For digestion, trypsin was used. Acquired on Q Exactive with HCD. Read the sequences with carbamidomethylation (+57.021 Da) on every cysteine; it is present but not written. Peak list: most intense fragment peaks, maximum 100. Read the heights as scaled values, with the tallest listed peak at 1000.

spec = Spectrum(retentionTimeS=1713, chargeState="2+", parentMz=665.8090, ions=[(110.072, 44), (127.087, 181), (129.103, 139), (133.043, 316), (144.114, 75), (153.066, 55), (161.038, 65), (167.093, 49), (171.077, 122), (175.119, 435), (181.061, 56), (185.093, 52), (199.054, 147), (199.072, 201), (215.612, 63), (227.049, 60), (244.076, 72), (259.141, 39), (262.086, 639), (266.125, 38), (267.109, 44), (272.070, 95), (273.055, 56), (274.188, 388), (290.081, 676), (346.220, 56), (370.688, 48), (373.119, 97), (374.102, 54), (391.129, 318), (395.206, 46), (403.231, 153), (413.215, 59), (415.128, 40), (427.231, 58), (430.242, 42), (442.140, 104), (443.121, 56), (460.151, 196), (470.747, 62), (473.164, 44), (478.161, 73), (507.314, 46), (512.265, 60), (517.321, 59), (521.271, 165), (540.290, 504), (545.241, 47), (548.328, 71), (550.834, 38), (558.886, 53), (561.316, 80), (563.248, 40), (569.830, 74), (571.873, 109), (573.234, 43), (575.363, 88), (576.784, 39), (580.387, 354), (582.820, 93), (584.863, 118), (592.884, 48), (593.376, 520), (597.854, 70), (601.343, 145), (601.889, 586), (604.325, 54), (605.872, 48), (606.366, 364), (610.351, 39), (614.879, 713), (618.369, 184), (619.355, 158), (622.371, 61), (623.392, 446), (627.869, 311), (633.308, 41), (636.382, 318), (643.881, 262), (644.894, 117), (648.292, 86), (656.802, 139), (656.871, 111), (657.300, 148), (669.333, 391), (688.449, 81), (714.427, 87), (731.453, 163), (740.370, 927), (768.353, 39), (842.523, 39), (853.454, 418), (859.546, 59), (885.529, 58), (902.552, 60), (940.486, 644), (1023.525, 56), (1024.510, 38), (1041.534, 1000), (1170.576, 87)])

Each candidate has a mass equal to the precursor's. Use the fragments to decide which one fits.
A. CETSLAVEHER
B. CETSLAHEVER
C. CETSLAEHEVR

C, which is CETSLAEHEVR. Totals of matched b and y ions: 14 for A, 15 for B and 17 for C.

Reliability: 99%
Assignments: immonium H at 110.07, a1 at 133.04, y1 at 175.12, a2 at 262.09, internal EH at 267.11, b2-H2O at 272.07, y2 at 274.19, b2 at 290.08, y6 2+ at 370.69, b3-H2O at 373.12, b3 at 391.13, y3 at 403.23, y7 2+ at 427.23, b4-H2O at 460.15, y8 2+ at 470.75, b4 at 478.16, y9-H2O 2+ at 512.27, y9 2+ at 521.27, y4 at 540.29, b5-H2O at 573.23, y10-H2O 2+ at 576.78, parent-H2O 2+ at 656.80, parent-NH3 2+ at 657.30, y5 at 669.33, y6 at 740.37, y7 at 853.45, y8 at 940.49, y9-H2O at 1023.53, y9-NH3 at 1024.51, y9 at 1041.53, y10 at 1170.58